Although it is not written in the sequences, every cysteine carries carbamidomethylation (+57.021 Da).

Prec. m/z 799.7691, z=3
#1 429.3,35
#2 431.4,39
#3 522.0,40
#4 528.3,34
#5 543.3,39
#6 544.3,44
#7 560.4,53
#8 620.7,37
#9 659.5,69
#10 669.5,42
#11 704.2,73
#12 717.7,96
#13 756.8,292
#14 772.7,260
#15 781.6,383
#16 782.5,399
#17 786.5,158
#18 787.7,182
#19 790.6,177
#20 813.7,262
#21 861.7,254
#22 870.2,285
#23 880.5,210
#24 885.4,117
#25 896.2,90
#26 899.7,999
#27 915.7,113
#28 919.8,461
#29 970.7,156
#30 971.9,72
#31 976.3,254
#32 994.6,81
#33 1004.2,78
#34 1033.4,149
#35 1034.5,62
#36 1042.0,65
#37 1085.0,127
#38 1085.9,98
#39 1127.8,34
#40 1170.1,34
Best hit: LLTESSHAGAVIGKGGQ[Deamidated]MVGSIRK
Probability: 80%
Could also be: DLSMIVLLPNEIDGLQKLEEK, 5%
More than one sequence is compatible with the scan.
Precursor neutral mass: 2396.285 Da
Peak assignments, assuming the first: y5-NH3+ = 543.3; b5+ = 544.3; y5+ = 560.4; y6+ = 659.5; y7+ = 790.6; b18++ = 870.2; b9+ = 896.2; b19++ = 919.8; y20++ = 970.7; y9+ = 976.3; y10+ = 1033.4; y10+ isotope = 1034.5

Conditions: Taxonomy: Arabidopsis thaliana. The enzyme used for digestion was trypsin. Measurements were performed with LTQ Orbitrap Velos as the instrument. Fragment masses are of low resolution, good to about 0.5 m/z.